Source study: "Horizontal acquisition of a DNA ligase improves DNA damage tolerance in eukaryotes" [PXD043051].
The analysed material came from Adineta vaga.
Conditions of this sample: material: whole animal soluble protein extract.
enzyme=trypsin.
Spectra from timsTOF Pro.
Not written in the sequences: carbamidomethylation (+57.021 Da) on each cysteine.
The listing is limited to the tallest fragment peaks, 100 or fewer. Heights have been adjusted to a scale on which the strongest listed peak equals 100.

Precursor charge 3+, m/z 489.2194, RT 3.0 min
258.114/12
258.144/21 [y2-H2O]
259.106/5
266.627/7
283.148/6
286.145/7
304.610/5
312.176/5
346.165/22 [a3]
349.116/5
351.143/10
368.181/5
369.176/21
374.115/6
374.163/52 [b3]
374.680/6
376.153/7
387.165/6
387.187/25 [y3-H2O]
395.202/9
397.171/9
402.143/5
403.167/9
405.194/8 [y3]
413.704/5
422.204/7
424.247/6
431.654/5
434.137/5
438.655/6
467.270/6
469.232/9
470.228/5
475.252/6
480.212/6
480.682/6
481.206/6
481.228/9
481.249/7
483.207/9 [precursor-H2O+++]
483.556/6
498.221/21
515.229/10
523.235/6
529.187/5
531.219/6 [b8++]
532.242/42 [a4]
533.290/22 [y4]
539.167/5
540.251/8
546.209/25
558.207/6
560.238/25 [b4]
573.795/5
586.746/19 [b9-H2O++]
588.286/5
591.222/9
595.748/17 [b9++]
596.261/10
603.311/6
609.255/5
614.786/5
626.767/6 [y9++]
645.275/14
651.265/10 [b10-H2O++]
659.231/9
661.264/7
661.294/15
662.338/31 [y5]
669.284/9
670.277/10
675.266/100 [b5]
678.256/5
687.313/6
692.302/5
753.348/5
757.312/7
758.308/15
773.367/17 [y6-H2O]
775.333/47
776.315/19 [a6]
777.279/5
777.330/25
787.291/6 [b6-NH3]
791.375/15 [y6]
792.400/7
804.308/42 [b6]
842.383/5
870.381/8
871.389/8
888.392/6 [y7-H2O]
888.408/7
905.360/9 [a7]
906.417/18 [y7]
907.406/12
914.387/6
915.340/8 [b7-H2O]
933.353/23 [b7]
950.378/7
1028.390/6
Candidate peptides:
1) RGCWDEEKEEK (firm)
Formula: C60H92N18O23S; Calculated monoisotopic mass: 1464.6303 Da; Cleavages seen: 8 of 10; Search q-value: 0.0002